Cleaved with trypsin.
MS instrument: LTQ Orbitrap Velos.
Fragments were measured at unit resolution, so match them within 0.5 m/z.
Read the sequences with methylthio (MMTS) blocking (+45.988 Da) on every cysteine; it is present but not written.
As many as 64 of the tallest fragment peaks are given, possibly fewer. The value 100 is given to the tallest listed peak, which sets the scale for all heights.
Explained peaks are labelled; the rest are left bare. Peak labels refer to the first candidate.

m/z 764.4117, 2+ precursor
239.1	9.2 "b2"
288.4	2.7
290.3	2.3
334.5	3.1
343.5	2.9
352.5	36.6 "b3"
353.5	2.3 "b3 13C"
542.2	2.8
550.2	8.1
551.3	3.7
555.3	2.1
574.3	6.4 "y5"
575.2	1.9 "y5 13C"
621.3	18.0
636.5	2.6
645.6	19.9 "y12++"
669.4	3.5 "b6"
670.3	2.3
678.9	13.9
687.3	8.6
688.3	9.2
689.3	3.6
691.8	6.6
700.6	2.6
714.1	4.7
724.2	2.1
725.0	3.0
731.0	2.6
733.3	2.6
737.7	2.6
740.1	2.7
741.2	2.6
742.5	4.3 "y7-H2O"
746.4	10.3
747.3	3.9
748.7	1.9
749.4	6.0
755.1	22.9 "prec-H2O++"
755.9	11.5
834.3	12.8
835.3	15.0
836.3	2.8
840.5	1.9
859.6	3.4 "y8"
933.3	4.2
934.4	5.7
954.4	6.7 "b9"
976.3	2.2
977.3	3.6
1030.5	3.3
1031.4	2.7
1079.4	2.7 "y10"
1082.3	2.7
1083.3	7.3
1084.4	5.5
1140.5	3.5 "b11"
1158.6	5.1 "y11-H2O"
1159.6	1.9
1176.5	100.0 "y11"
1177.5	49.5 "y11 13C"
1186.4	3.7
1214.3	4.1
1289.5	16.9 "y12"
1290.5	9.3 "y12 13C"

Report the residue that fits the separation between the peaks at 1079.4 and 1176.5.
The interval measures 97.1 and matches proline (P), residue mass 97.1.

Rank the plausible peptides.
THLPGYVADADKLK
Confidence in the match: confident, 99%
Also possible: none in contention

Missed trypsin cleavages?
1 in total, after K12.

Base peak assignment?
Peak at m/z 1176.5, assigned y11: the last 11 residues (PGYVADADKLK), charge 1+.

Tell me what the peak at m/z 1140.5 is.
The identity of the m/z 1140.5 peak is b11: the first 11 residues (THLPGYVADAD), charge 1+.